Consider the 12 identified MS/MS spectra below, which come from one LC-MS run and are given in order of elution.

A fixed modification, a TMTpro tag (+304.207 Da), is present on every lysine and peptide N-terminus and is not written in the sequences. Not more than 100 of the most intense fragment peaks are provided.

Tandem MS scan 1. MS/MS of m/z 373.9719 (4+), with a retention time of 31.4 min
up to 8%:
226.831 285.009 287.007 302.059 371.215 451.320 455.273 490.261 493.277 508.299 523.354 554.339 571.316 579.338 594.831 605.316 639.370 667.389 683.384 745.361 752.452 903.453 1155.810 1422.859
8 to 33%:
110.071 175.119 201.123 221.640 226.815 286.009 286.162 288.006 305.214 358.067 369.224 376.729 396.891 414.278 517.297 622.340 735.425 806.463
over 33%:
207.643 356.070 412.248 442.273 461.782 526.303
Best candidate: HEVALNRPPR
How sure: confident
Competing matches: none found
Elemental formula: C59[13C]7H110N20[15N]2O17; Monoisotopic mass: 1491.8595 Da; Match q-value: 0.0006; Observed mass: 1491.858 Da
Peaks accounted for: [(175.119, "y1 +R"), (369.224, "y3 +PP"), (639.370, "y5 +NR"), (752.452, "y6 +L"), (376.729, "y6++"), (412.248, "y7++ +A"), (461.782, "y8++ +V"), (526.303, "y9++ +E"), (442.273, "b1 +H"), (221.640, "b1++"), (571.316, "b2 +E"), (286.162, "b2++"), (371.215, "b4++ +VA"), (508.299, "y4-NH3"), (622.340, "y5-NH3"), (735.425, "y6-NH3"), (806.463, "y7-NH3"), (517.297, "y9-H2O++"), (414.278, "a1"), (455.273, "internal ALNR"), (110.071, "H immonium"), (305.214, "intact tag")]

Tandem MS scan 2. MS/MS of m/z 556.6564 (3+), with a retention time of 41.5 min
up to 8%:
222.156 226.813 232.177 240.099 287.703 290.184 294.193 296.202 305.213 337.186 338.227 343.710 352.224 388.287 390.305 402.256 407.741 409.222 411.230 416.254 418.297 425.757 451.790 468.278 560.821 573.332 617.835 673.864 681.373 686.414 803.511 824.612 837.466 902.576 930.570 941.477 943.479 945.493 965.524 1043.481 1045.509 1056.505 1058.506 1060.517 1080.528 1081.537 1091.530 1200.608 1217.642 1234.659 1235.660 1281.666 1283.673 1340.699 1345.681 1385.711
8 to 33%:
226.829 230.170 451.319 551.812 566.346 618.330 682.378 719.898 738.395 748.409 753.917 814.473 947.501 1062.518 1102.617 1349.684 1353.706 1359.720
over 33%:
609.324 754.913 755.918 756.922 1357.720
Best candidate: IREQVGDDK
How sure: confident
Competing matches: none found
Elemental formula: C59[13C]14H124N16[15N]4O23; Monoisotopic mass: 1666.9499 Da; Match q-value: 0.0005; Observed mass: 1666.947 Da
Peaks accounted for: [(451.319, "y1 +K"), (566.346, "y2 +D"), (681.373, "y3 +D"), (738.395, "y4 +G"), (837.466, "y5 +V"), (965.524, "y6 +Q"), (418.297, "b1 +I"), (287.703, "b2++ +R"), (352.224, "b3++ +E"), (416.254, "b4++ +Q"), (930.570, "b5 +V"), (1102.617, "b7 +GD"), (551.812, "b7++"), (1217.642, "b8 +D"), (609.324, "b8++"), (686.414, "b3-NH3"), (343.710, "b3-NH3++"), (814.473, "b4-NH3"), (407.741, "b4-NH3++"), (1200.608, "b8-NH3"), (390.305, "a1"), (902.576, "a5"), (305.213, "intact tag")]

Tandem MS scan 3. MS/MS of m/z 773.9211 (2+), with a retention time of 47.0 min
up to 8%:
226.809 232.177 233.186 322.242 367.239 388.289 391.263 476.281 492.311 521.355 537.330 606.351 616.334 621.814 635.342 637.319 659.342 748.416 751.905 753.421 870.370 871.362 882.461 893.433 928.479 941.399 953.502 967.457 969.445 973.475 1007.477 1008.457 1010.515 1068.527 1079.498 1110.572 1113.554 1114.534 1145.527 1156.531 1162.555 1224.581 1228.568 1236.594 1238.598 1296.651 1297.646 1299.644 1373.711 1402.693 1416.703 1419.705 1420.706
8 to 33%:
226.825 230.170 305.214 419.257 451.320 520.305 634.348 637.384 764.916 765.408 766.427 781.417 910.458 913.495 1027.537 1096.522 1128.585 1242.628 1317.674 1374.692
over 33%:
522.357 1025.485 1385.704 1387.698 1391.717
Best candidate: NTNFEDAK
How sure: confident
Competing matches: none found
Elemental formula: C55[13C]14H109N13[15N]4O22; Monoisotopic mass: 1545.8284 Da; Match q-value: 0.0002; Observed mass: 1545.828 Da
Peaks accounted for: [(451.320, "y1 +K"), (522.357, "y2 +A"), (637.384, "y3 +D"), (766.427, "y4 +E"), (913.495, "y5 +F"), (1027.537, "y6 +N"), (1128.585, "y7 +T"), (419.257, "b1 +N"), (520.305, "b2 +T"), (634.348, "b3 +N"), (781.417, "b4 +F"), (910.458, "b5 +E"), (1025.485, "b6 +D"), (1096.522, "b7 +A"), (748.416, "y4-H2O"), (1010.515, "y6-NH3"), (1110.572, "y7-H2O"), (616.334, "b3-H2O"), (893.433, "b5-NH3"), (1007.477, "b6-H2O"), (1008.457, "b6-NH3"), (1079.498, "b7-NH3"), (391.263, "a1"), (492.311, "a2"), (606.351, "a3"), (753.421, "a4"), (882.461, "a5"), (1068.527, "a7"), (764.916, "p-H2O++"), (765.408, "p-NH3++"), (305.214, "intact tag")]

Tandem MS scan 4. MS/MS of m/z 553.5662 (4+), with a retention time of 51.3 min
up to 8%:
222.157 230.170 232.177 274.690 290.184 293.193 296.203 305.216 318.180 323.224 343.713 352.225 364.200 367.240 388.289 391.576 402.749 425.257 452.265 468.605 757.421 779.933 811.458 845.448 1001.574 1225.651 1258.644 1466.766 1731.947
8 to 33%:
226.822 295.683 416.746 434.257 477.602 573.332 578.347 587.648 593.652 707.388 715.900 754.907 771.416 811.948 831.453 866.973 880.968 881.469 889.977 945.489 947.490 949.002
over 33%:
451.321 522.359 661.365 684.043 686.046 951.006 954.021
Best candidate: ERLEALREEQMAK
How sure: confident
Competing matches: none found
Elemental formula: C82[13C]14H165N23[15N]4O29S; Monoisotopic mass: 2210.2338 Da; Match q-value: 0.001; Observed mass: 2210.236 Da
Peaks accounted for: [(451.321, "y1 +K"), (522.359, "y2 +A"), (754.907, "y10++"), (434.257, "b1 +E"), (295.683, "b2++ +R"), (352.225, "b3++ +L"), (416.746, "b4++ +E"), (452.265, "b5++ +A"), (391.576, "b7+++ +LR"), (715.900, "b9++ +EE"), (477.602, "b9+++"), (779.933, "b10++ +Q"), (845.448, "b11++ +M"), (880.968, "b12++ +A"), (587.648, "b12+++"), (573.332, "b2-NH3"), (343.713, "b3-NH3++"), (578.347, "b7-NH3++"), (707.388, "b9-NH3++"), (771.416, "b10-NH3++"), (305.216, "intact tag"), (881.469, "b12++ isotope")]

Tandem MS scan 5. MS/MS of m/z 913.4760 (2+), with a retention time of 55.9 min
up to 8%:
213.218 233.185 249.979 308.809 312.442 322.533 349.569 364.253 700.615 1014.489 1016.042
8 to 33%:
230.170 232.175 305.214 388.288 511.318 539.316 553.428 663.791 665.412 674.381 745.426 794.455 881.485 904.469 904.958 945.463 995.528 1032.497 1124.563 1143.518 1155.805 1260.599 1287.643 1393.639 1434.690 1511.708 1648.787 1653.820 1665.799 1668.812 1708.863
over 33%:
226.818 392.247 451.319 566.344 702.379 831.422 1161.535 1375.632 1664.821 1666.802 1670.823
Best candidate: SFYENSEVDK
How sure: confident
Competing matches: none found
Elemental formula: C69[13C]14H126N14[15N]4O27; Monoisotopic mass: 1824.9391 Da; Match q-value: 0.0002; Observed mass: 1824.937 Da
Peaks accounted for: [(451.319, "y1 +K"), (566.344, "y2 +D"), (665.412, "y3 +V"), (794.455, "y4 +E"), (881.485, "y5 +S"), (995.528, "y6 +N"), (1124.563, "y7 +E"), (1287.643, "y8 +Y"), (1434.690, "y9 +F"), (392.247, "b1 +S"), (539.316, "b2 +F"), (702.379, "b3 +Y"), (831.422, "b4 +E"), (945.463, "b5 +N"), (1032.497, "b6 +S"), (1161.535, "b7 +E"), (1260.599, "b8 +V"), (1375.632, "b9 +D"), (1014.489, "b6-H2O"), (1143.518, "b7-H2O"), (364.253, "a1"), (511.318, "a2"), (674.381, "a3"), (904.469, "p-H2O++"), (904.958, "p-NH3++"), (305.214, "intact tag")]

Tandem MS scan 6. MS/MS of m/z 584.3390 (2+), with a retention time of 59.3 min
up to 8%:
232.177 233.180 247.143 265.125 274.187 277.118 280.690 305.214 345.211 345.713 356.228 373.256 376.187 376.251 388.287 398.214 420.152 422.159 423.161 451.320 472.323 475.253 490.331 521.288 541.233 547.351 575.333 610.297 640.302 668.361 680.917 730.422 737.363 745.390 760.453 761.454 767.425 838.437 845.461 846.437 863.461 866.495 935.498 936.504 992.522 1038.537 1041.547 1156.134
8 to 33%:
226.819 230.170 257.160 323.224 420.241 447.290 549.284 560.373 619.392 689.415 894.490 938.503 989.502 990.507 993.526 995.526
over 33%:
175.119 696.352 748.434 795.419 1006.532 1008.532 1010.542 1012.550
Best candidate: DEFVVVR
How sure: confident
Competing matches: none found
Elemental formula: C47[13C]7H87N11[15N]2O15; Monoisotopic mass: 1166.6620 Da; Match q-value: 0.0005; Observed mass: 1166.663 Da
Peaks accounted for: [(175.119, "y1 +R"), (274.187, "y2 +V"), (373.256, "y3 +V"), (472.323, "y4 +V"), (619.392, "y5 +F"), (748.434, "y6 +E"), (420.241, "b1 +D"), (549.284, "b2 +E"), (696.352, "b3 +F"), (795.419, "b4 +V"), (894.490, "b5 +V"), (257.160, "y2-NH3"), (356.228, "y3-NH3"), (730.422, "y6-H2O"), (521.288, "a2"), (668.361, "a3"), (767.425, "a4"), (866.495, "a5"), (575.333, "p-H2O++"), (376.187, "internal EFV"), (475.253, "internal EFVV"), (305.214, "intact tag")]

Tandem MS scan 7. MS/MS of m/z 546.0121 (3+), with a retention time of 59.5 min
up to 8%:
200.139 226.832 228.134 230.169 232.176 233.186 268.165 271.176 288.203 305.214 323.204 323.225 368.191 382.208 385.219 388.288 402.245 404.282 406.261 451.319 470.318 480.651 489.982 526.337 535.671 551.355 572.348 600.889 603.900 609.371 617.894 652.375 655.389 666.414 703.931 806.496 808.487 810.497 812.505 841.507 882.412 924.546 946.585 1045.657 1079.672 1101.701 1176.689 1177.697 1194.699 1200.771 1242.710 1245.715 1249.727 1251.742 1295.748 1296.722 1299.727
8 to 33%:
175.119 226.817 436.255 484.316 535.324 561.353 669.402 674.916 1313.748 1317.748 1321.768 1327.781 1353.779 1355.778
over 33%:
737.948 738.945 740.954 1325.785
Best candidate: MVKPGINLR
How sure: confident
Competing matches: none found
Elemental formula: C61[13C]14H132N16[15N]4O17S; Monoisotopic mass: 1635.0151 Da; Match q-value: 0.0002; Observed mass: 1635.014 Da
Peaks accounted for: [(175.119, "y1 +R"), (288.203, "y2 +L"), (402.245, "y3 +N"), (572.348, "y5 +GI"), (669.402, "y6 +P"), (1101.701, "y7 +K"), (551.355, "y7++"), (1200.771, "y8 +V"), (600.889, "y8++"), (436.255, "b1 +M"), (535.324, "b2 +V"), (484.316, "b3++ +K"), (561.353, "b5++ +PG"), (617.894, "b6++ +I"), (674.916, "b7++ +N"), (271.176, "y2-NH3"), (385.219, "y3-NH3"), (652.375, "y6-NH3"), (268.165, "internal PGI"), (382.208, "internal PGIN"), (305.214, "intact tag")]

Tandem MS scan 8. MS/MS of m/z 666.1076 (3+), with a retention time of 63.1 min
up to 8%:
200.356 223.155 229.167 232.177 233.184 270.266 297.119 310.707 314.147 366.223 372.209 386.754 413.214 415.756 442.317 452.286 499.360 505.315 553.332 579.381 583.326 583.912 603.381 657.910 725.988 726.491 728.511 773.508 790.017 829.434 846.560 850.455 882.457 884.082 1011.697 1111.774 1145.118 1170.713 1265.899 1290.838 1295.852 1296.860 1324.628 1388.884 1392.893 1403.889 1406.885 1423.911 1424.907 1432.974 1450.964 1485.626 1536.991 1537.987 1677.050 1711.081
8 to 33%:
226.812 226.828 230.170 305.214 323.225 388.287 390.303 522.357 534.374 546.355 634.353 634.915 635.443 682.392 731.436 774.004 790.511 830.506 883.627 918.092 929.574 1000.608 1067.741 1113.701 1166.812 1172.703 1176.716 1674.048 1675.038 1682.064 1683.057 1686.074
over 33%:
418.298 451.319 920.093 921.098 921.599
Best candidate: IQGQVVALKK
How sure: confident
Competing matches: none found
Elemental formula: C73[13C]21H165N17[15N]6O22; Monoisotopic mass: 1995.3026 Da; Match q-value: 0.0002; Observed mass: 1995.301 Da
Peaks accounted for: [(451.319, "y1 +K"), (883.627, "y2 +K"), (442.317, "y2++"), (1067.741, "y4 +AL"), (534.374, "y4++"), (1166.812, "y5 +V"), (583.912, "y5++"), (1265.899, "y6 +V"), (1450.964, "y8 +GQ"), (725.988, "y8++"), (790.017, "y9++ +Q"), (418.298, "b1 +I"), (546.355, "b2 +Q"), (603.381, "b3 +G"), (731.436, "b4 +Q"), (830.506, "b5 +V"), (929.574, "b6 +V"), (1000.608, "b7 +A"), (1113.701, "b8 +L"), (773.508, "b9++ +K"), (390.303, "a1"), (314.147, "internal QGQ"), (413.214, "internal QGQV"), (305.214, "intact tag")]

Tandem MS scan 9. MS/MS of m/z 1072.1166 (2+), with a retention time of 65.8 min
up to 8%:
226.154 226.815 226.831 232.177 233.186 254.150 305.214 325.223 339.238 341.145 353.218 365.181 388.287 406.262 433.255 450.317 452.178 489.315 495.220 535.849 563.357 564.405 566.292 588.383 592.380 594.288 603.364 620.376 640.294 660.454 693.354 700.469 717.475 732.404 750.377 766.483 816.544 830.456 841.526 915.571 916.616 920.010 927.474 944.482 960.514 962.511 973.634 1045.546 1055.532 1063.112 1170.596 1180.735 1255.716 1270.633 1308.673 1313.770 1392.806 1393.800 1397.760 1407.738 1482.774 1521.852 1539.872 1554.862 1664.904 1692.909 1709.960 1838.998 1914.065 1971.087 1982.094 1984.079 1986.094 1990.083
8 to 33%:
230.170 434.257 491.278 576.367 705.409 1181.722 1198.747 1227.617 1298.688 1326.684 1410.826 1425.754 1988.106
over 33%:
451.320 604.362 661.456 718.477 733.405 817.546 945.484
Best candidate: EGIEPDQPGVVGPIK
How sure: confident
Competing matches: none found
Elemental formula: C84[13C]14H161N19[15N]4O29; Monoisotopic mass: 2142.2182 Da; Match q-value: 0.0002; Observed mass: 2142.219 Da
Peaks accounted for: [(451.320, "y1 +K"), (564.405, "y2 +I"), (661.456, "y3 +P"), (718.477, "y4 +G"), (817.546, "y5 +V"), (916.616, "y6 +V"), (973.634, "y7 +G"), (535.849, "y8++ +P"), (1198.747, "y9 +Q"), (1313.770, "y10 +D"), (1410.826, "y11 +P"), (1539.872, "y12 +E"), (1709.960, "y14 +GI"), (434.257, "b1 +E"), (491.278, "b2 +G"), (604.362, "b3 +I"), (733.405, "b4 +E"), (830.456, "b5 +P"), (945.484, "b6 +D"), (1170.596, "b8 +QP"), (1227.617, "b9 +G"), (1326.684, "b10 +V"), (1425.754, "b11 +V"), (1482.774, "b12 +G"), (1692.909, "b14 +PI"), (700.469, "y4-H2O"), (1181.722, "y9-NH3"), (1392.806, "y11-H2O"), (1393.800, "y11-NH3"), (1521.852, "y12-H2O"), (927.474, "b6-H2O"), (1055.532, "b7-H2O"), (1308.673, "b10-H2O"), (1407.738, "b11-H2O"), (406.262, "a1"), (576.367, "a3"), (705.409, "a4"), (1298.688, "a10"), (1397.760, "a11"), (1063.112, "p-H2O++"), (254.150, "internal PGV"), (341.145, "internal PDQ"), (353.218, "internal PGVV"), (495.220, "internal PDQPG"), (594.288, "internal PDQPGV"), (305.214, "intact tag")]

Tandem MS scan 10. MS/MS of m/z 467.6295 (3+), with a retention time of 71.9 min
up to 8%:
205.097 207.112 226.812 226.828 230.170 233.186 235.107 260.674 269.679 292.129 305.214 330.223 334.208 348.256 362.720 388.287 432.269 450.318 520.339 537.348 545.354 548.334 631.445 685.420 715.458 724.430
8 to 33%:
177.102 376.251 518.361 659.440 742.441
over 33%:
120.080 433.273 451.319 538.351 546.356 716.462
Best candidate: AGLIGFSK
How sure: confident
Competing matches: none found
Elemental formula: C53[13C]14H111N11[15N]4O16; Monoisotopic mass: 1399.8684 Da; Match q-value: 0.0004; Observed mass: 1399.867 Da
Peaks accounted for: [(451.319, "y1 +K"), (538.351, "y2 +S"), (269.679, "y2++"), (685.420, "y3 +F"), (742.441, "y4 +G"), (376.251, "b1 +A"), (433.273, "b2 +G"), (546.356, "b3 +L"), (659.440, "b4 +I"), (716.462, "b5 +G"), (520.339, "y2-H2O"), (260.674, "y2-H2O++"), (334.208, "y3-H2O++"), (724.430, "y4-H2O"), (362.720, "y4-H2O++"), (348.256, "a1"), (518.361, "a3"), (631.445, "a4"), (177.102, "internal GF-CO"), (205.097, "internal GF"), (207.112, "internal FS-CO"), (235.107, "internal FS"), (292.129, "internal GFS"), (120.080, "F immonium"), (305.214, "intact tag")]

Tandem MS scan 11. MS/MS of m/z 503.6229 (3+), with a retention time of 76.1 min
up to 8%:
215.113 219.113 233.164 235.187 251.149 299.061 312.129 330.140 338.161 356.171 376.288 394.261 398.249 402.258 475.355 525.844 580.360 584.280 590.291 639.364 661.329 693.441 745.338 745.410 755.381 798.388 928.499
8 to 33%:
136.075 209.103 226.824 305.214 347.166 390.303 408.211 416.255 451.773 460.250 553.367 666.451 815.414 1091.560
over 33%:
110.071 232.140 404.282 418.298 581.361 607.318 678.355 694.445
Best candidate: IYLHAFLDGR
How sure: confident
Competing matches: none found
Elemental formula: C65[13C]7H110N16[15N]2O17; Monoisotopic mass: 1507.8472 Da; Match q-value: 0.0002; Observed mass: 1507.847 Da
Peaks accounted for: [(232.140, "y2 +GR"), (347.166, "y3 +D"), (460.250, "y4 +L"), (607.318, "y5 +F"), (678.355, "y6 +A"), (815.414, "y7 +H"), (408.211, "y7++"), (928.499, "y8 +L"), (1091.560, "y9 +Y"), (418.298, "b1 +I"), (581.361, "b2 +Y"), (694.445, "b3 +L"), (416.255, "b4++ +H"), (451.773, "b5++ +A"), (639.364, "b8++ +FLD"), (215.113, "y2-NH3"), (330.140, "y3-NH3"), (590.291, "y5-NH3"), (661.329, "y6-NH3"), (798.388, "y7-NH3"), (390.303, "a1"), (553.367, "a2"), (666.451, "a3"), (209.103, "internal HA"), (219.113, "internal AF"), (251.149, "internal LH"), (356.171, "internal HAF"), (110.071, "H immonium"), (136.075, "Y immonium"), (305.214, "intact tag")]

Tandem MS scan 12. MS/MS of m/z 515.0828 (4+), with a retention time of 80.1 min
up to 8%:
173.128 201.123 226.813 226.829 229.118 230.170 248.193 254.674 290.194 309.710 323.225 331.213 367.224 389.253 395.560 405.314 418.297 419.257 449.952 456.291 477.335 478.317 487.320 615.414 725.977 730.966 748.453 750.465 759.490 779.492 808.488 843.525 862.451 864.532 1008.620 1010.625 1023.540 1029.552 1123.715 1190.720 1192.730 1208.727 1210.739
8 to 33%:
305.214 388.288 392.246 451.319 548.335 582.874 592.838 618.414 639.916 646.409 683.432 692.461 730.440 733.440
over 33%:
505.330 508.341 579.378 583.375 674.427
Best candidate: SIIDKLSLAGK
How sure: confident
Competing matches: none found
Elemental formula: C75[13C]21H168N16[15N]6O25; Monoisotopic mass: 2056.3078 Da; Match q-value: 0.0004; Observed mass: 2056.302 Da
Peaks accounted for: [(451.319, "y1 +K"), (508.341, "y2 +G"), (254.674, "y2++"), (579.378, "y3 +A"), (290.194, "y3++"), (692.461, "y4 +L"), (779.492, "y5 +S"), (392.246, "b1 +S"), (505.330, "b2 +I"), (618.414, "b3 +I"), (733.440, "b4 +D"), (583.375, "b5++ +K"), (639.916, "b6++ +L"), (683.432, "b7++ +S"), (487.320, "b2-H2O"), (674.427, "b7-H2O++"), (730.966, "b8-H2O++"), (477.335, "a2"), (173.128, "internal LS-CO"), (201.123, "internal LS"), (229.118, "internal ID"), (548.335, "internal DK"), (748.453, "internal DKLS"), (305.214, "intact tag")]

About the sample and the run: Digestion was done with trypsin. Note that the instrument was Orbitrap Fusion Lumos.